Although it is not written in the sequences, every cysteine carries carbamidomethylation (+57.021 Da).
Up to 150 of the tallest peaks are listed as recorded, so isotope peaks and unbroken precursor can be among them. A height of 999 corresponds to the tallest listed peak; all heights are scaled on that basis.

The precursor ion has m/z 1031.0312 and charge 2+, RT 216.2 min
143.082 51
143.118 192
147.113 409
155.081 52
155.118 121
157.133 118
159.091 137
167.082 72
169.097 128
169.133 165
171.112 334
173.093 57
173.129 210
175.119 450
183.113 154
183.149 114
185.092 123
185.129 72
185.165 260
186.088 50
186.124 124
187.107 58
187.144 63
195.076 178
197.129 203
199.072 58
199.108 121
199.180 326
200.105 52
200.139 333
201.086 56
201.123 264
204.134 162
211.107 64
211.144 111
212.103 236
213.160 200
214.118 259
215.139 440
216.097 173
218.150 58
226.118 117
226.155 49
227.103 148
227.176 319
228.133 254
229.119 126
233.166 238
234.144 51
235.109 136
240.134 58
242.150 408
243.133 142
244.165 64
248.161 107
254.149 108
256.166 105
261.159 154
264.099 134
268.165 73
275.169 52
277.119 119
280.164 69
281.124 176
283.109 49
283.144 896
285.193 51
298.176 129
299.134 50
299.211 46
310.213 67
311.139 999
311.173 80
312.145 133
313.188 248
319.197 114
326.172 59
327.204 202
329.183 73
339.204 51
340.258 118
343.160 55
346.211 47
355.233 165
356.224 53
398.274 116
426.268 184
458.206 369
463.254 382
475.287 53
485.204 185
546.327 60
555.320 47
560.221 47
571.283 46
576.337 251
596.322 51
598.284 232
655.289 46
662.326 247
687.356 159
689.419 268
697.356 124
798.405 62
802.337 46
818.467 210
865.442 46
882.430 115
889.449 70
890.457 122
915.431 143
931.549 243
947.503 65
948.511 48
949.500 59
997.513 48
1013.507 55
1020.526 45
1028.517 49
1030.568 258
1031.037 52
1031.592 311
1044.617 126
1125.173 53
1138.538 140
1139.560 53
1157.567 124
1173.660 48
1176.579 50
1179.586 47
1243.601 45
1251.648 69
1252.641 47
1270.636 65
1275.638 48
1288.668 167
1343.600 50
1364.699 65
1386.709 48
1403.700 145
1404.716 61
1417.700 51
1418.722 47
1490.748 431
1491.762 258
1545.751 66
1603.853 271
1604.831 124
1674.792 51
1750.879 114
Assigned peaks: 147.113 [y1] | 248.161 [y2] | 463.254 [y4] | 576.337 [y5] | 689.419 [y6] | 818.467 [y7] | 931.549 [y8] | 1044.617 [y9] | 1173.660 [y10] | 1403.700 [y12] | 1490.748 [y13] | 1603.853 [y14] | 1750.879 [y15] | 311.139 [b2] | 458.206 [b3] | 571.283 [b4] | 1243.601 [b10] | 1386.709 [y12-17] | 283.144 [a2] | 311.173 [int LSQ-18] | 329.183 [int LSQ] | 312.145 [b2 iso1] | 1491.762 [y13 iso1]
Best hit: FYFLSDDELLEILSQTK, 0.90
Elemental formula: C96H145N19O31 | Precursor error: +6.0 ppm | Intensity explained: 28% | Source protein: Dynein axonemal heavy chain 1 (DNAH1, H0Z771) | Species: Taeniopygia guttata | Measured neutral mass: 2060.048 Da

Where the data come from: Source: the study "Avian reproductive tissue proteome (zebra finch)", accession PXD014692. This one is from Taeniopygia guttata. Sample conditions: run type: fraction series; extract: RIPA buffer protein extract, SDS-PAGE in-gel tryptic digest. The protease here was trypsin. Spectra from Q Exactive, fragmentation method HCD.